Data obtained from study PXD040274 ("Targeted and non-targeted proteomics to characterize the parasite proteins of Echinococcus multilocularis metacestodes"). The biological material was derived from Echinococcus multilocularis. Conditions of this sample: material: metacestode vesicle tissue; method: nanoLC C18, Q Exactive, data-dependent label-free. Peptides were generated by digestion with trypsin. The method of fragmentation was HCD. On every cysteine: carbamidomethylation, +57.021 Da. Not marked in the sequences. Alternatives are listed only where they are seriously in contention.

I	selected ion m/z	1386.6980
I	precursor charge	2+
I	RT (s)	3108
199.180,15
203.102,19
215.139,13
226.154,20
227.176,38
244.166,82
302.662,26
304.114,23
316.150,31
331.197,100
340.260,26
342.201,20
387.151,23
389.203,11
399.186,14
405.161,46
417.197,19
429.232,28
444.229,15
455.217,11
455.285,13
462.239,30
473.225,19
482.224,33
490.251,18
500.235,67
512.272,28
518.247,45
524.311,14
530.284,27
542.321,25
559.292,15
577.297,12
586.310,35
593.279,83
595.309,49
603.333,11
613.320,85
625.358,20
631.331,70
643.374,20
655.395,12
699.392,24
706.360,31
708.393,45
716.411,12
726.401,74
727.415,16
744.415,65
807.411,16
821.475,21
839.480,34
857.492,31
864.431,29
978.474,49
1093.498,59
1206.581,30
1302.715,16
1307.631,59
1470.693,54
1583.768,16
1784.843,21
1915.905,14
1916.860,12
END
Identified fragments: 199.180 [internal LL-CO]; 203.102 [b2]; 215.139 [internal TL]; 226.154 [y2-H2O]; 227.176 [internal LL]; 244.166 [y2]; 304.114 [internal TSD]; 316.150 [internal SDL]; 331.197 [y3]; 340.260 [internal LLL]; 342.201 [internal DLL]; 387.151 [b4-H2O]; 405.161 [b4]; 417.197 [internal TSDL]; 429.232 [internal SDLL]; 444.229 [y4-H2O]; 455.285 [internal DLLL]; 462.239 [y4]; 490.251 [a5]; 500.235 [b5-H2O]; 518.247 [b5]; 593.279 [y5]; 603.333 [a6]; 613.320 [b6-H2O]; 631.331 [b6]; 706.360 [y6]; 726.401 [b7-H2O]; 744.415 [b7]; 807.411 [y7]; 839.480 [b8-H2O]; 857.492 [b8]; 864.431 [y8]; 978.474 [y9]; 1093.498 [y10]; 1206.581 [y11]; 1302.715 [b12]; 1307.631 [y12]; 1470.693 [y13]; 1583.768 [y14]; 1784.843 [y16]; 1915.905 [y17]
What it could be: {"TTSDLLLLMSNLYTLDNGTIMMSPK": "99%"}
Modified residues: none; Molecular formula: C120H202N28O40S3; Monoisotopic mass: 2771.3795 Da; Error: +0.7 ppm; Intensity explained: 75%; Backbone bonds with an ion: 20 of 24; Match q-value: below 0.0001; Species: Echinococcus multilocularis; Precursor neutral mass: 2771.381 Da; Order not fixed by the main ion series: S3-D4, S10-N11, P24-K25